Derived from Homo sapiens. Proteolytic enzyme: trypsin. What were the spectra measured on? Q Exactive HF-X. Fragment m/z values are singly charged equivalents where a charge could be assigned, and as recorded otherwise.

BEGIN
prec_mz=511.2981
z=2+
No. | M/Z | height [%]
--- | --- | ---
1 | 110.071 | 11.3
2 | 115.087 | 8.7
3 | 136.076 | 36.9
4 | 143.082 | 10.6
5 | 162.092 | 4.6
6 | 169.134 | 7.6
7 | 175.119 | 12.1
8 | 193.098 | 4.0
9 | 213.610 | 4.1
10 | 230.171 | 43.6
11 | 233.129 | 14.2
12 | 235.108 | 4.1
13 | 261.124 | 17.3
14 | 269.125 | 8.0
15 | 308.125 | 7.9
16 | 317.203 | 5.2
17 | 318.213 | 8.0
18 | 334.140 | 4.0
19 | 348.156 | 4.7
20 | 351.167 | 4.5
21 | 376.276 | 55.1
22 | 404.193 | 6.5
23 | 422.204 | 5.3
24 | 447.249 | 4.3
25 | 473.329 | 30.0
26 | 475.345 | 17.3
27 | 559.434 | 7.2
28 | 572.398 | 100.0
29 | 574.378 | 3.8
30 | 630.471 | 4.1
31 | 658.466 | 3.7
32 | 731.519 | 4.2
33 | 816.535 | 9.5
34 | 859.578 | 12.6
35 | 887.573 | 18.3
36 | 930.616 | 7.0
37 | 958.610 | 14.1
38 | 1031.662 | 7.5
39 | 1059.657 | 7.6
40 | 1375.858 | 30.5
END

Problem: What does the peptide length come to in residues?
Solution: 8 residues.

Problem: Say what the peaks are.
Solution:
  376.276 y1
  475.345 y2
  572.398 y3
  143.082 b2
  269.125 b4-H2O
  115.087 a2
  233.129 int. YP-CO
  261.124 int. YP
  308.125 int. SGY
  136.076 imm(Y)
  230.171 whole tag

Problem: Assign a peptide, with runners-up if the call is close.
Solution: AASGYPVK(+229.16)
Posterior probability: 95%